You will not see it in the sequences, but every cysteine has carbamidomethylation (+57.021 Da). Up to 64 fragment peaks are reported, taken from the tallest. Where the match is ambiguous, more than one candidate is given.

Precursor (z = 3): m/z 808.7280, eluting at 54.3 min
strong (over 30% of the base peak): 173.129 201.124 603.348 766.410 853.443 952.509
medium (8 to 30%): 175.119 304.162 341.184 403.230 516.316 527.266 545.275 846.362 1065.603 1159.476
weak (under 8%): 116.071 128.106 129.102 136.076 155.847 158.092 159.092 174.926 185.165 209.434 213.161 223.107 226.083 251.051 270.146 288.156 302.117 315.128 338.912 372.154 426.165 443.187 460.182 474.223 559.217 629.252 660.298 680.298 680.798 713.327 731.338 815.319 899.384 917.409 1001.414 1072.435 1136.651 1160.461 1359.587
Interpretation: TVSAWDADAQENALVSYSLVER, 99%
Modifications: none | Elemental formula: C105H162N28O38 | Error: +0.7 ppm | Matched intensity: 87% | Cleavages seen: 16 of 21
Interpreted peaks: 136.076 is immonium Y, 158.092 is y1-NH3, 159.092 is immonium W, 173.129 is a2, 175.119 is y1, 185.165 is LV-CO internal, 201.124 is b2, 213.161 is LV internal, 270.146 is b3-H2O, 288.156 is b3, 302.117 is WD internal, 304.162 is y2, 315.128 is DAQ internal, 341.184 is b4-H2O, 372.154 is QEN internal, 403.230 is y3, 443.187 is AQEN internal, 460.182 is SAWD internal, 516.316 is y4, 527.266 is b5-H2O, 545.275 is b5, 603.348 is y5, 660.298 is b6, 713.327 is b7-H2O, 731.338 is b7, 766.410 is y6, 846.362 is b8, 853.443 is y7, 899.384 is b9-H2O, 917.409 is b9, 952.509 is y8, 1065.603 is y9, 1359.587 is b13

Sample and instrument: Sample species: Homo sapiens. Fragmented by HCD.